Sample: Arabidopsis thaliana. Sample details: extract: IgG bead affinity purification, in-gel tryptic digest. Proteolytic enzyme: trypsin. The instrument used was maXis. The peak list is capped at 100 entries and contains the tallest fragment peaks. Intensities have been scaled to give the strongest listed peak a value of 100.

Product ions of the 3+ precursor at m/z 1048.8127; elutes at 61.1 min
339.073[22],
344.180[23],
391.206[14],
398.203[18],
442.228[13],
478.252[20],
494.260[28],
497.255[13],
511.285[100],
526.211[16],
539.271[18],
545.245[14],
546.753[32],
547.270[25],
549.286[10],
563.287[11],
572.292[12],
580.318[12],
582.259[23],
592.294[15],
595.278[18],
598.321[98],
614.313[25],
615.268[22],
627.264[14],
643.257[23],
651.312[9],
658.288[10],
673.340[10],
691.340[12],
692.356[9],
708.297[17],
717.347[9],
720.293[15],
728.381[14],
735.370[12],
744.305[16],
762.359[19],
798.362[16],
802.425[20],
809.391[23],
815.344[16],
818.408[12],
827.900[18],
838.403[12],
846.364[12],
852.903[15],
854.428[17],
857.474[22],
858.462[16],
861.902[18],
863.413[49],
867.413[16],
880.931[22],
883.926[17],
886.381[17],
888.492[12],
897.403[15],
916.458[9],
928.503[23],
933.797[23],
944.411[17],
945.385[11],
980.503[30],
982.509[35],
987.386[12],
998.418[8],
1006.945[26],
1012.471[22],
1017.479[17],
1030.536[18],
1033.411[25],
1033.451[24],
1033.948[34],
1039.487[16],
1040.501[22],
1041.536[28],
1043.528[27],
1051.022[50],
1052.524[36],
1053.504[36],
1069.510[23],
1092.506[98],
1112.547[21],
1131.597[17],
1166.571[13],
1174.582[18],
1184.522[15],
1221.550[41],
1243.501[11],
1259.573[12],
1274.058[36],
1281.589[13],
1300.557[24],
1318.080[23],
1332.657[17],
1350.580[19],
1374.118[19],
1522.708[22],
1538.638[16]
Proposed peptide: (+26.02)-SGLNISPDAVADEEVEAAEEPETSEATETK (about even)
Peak annotations: 511.285: b(5); 598.321: b(6); 1092.506: y(10); 1221.550: y(11); 1274.058: y(24)++; 546.753: y(10)++; 980.503: b(10); 494.260: b(5)-NH3; 478.252: y(4); 1374.118: y(26)++; 1350.580: y(12); 398.203: b(4); 1166.571: b(12); 549.286: y(5)